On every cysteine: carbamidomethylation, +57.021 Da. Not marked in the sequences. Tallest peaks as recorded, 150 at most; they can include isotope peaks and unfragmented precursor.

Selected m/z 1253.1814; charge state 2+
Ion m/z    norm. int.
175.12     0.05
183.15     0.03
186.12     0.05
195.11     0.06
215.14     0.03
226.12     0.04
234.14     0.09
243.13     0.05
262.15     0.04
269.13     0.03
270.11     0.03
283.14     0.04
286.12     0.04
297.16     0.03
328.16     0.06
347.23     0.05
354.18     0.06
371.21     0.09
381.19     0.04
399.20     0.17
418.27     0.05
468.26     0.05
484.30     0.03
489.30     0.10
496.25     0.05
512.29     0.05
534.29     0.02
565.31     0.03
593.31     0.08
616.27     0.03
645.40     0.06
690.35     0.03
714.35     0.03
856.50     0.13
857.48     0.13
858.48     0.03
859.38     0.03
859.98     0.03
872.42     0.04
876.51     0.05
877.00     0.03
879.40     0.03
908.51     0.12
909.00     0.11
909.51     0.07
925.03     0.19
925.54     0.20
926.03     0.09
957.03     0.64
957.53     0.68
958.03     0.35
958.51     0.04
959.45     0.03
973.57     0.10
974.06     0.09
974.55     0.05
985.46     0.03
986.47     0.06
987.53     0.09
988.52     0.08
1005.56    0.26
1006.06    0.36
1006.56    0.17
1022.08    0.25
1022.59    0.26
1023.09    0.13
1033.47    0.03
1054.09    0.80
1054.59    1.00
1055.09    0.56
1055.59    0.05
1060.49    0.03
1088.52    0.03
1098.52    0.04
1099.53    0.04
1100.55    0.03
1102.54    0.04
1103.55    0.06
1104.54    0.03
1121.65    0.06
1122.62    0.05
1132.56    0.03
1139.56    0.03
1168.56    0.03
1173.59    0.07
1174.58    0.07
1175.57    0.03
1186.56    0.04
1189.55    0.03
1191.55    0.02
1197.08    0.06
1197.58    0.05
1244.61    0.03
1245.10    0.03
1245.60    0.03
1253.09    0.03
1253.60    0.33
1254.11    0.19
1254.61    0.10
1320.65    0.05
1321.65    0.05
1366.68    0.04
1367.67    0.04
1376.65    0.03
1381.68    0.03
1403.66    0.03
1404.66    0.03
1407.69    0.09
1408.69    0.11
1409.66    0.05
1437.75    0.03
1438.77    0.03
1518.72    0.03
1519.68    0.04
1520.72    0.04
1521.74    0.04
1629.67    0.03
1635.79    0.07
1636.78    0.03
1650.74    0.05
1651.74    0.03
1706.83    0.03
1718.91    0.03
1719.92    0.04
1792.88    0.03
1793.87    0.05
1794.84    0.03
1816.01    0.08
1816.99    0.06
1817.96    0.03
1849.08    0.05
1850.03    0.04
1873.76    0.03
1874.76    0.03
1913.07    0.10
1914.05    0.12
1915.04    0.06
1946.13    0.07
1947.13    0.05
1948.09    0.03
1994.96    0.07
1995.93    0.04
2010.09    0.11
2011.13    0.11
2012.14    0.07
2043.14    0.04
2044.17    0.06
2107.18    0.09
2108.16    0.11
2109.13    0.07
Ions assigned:
  175.12 y1 +R
  1121.65 y9
  1437.75 y13
  859.98 y16^2 +PLA
  1816.01 y17 +P
  908.51 y17^2
  1913.07 y18 +P
  957.03 y18^2
  2010.09 y19 +P
  1005.56 y19^2
  2107.18 y20 +P
  1054.09 y20^2
  328.16 b5
  399.20 b6 +A
  496.25 b7 +P
  593.31 b8 +P
  690.35 b9 +P
  876.51 y17-CH4SO^2
  925.03 y18-CH4SO^2
  1022.08 y20-CH4SO^2
  381.19 b6-H2O
  468.26 a7
  565.31 a8
  226.12 int(GAP)
  297.16 int(AGAP)
  909.00 y17^2+i
  909.51 y17^2+2i
  925.54 y18-CH4SO^2+i
  926.03 y18-CH4SO^2+2i
  957.53 y18^2+i
  958.03 y18^2+2i
  1006.06 y19^2+i
  1006.56 y19^2+2i
  1022.59 y20-CH4SO^2+i
  1023.09 y20-CH4SO^2+2i
  1054.59 y20^2+i
  1055.09 y20^2+2i
  1055.59 y20^2+3i
  1816.99 y17+i
Peptide: AAGAGAPPPPPLAASSAPLTYVM(+15.99)LLR
How sure: 90%
Other possibilities: none close
Calculated monoisotopic mass: 2504.3461 Da | Error: +0.9 ppm | Explained intensity: 56% | Bond coverage: 9 of 25 | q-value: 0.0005 | Observed mass: 2504.348 Da | Residues the ladder does not order: A1-G5, P11-A13, A14-A17, P18-L25

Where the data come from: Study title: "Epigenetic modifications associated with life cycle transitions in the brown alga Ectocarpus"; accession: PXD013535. Taxon: Ectocarpus siliculosus. Recorded for this sample: strain: Ec32; material: histones from isolated nuclei; extract: acid-extracted histones, SDS-PAGE gel band, protease digest. Enzyme used for proteolysis: trypsin. Fragment spectra were generated by HCD and measured on Q Exactive HF-X.